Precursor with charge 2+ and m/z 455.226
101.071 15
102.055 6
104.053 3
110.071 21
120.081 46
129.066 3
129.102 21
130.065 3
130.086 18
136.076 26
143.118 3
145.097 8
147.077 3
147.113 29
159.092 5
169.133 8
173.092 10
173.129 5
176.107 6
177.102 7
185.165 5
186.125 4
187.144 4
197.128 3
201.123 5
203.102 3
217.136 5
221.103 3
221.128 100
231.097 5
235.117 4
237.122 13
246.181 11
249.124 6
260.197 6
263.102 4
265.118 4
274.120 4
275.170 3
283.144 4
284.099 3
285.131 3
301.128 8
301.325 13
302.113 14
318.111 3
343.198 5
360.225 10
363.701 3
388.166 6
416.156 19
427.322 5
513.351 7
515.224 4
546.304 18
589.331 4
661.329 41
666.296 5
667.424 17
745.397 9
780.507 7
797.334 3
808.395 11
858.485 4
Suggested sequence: TFDWNVK (prob. 99%)
Modified residues: none
Elemental formula: C43H60N10O12
Theoretical neutral mass: 908.4392 Da
Explained intensity: 56%
Cleavages seen: 6 of 6
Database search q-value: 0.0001
Protein's organism: Mus musculus
Order not fixed by the main ion series: none
Explained peaks:
ion	m/z
a2	221.128
imm(F)	120.081
y5	661.329
y1	147.113
y1-H2O	129.102
DWN internal	416.156
y1-NH3	130.086
y4	546.304
DW internal	302.113
y2	246.181
y6	808.395
y3	360.225
WN internal	301.128
b2	249.124
imm(W)	159.092
y3-NH3	343.198
DWNV internal	515.224
FD internal	263.102
DW-CO internal	274.120

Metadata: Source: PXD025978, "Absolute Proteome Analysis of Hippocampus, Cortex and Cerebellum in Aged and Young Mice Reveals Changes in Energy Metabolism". The sample originates from Mus musculus. Sample conditions: strain: C57BL/10J; extract: SDS lysate, MED FASP LysC and trypsin digest. Digestion protease: trypsin. MS/MS on Q Exactive HF, fragmentation by HCD.